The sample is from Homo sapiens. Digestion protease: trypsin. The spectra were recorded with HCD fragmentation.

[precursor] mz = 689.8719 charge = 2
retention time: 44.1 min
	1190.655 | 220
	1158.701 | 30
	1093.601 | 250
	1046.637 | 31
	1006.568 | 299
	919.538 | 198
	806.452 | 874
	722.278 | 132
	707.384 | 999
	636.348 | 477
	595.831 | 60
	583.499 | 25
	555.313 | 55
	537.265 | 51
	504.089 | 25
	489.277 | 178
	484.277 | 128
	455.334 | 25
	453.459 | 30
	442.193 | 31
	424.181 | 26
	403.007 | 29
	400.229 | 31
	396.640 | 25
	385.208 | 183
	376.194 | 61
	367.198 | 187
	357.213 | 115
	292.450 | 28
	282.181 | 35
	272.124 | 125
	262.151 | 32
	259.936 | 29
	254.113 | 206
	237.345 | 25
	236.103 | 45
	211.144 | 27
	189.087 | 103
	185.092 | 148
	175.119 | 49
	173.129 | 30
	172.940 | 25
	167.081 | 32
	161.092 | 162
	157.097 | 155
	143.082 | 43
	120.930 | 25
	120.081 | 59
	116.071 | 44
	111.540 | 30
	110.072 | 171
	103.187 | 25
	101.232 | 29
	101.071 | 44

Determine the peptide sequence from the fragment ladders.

A precursor at m/z 689.8719 with charge 2+ means a neutral mass of 1377.729 Da.

y series read C-terminus first; origin at water plus a proton (19.018):
y1 175.119: +156.101 = R
y2 262.151: +87.032 = S
y3 376.194: +114.043 = N
y4 489.277: +113.083 = L/I
y5 636.348: +147.071 = F
y6 707.384: +71.036 = A
y7 806.452: +99.068 = V
y8 919.538: +113.086 = L/I
y9 1006.568: +87.030 = S
y10 1093.601: +87.033 = S
y11 1190.655: +97.054 = P
Whole peptide (MH+) minus the last y ion: 188.08 = a gap (could be G + M, or S + T, in either order)

These steps get as far as [gap 188.08]PSSLVAFLNSR, leaving the gaps open. Any L could be I.

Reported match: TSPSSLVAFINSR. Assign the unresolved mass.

188.08 = TS (calculated 188.080)
Whole peptide: calculated 1377.725 Da, measured 1377.729.

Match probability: 99%
Fragment matches:
- 175.12: y1+ +R
- 262.15: y2+ +S
- 376.19: y3+ +N
- 489.28: y4+ +I
- 636.35: y5+ +F
- 707.38: y6+ +A
- 806.45: y7+ +V
- 919.54: y8+ +L
- 1006.57: y9+ +S
- 1093.60: y10+ +S
- 1190.66: y11+ +P
- 595.83: y11++
- 189.09: b2+ +TS
- 442.19: b5-H2O+
- 161.09: a2+
- 157.10: internal-SP-CO
- 167.08: internal-SP-H2O
- 185.09: internal-SP
- 254.11: internal-SPS-H2O
- 272.12: internal-SPS
- 385.21: internal-PSSL
- 484.28: internal-PSSLV
- 555.31: internal-PSSLVA
- 120.08: F immonium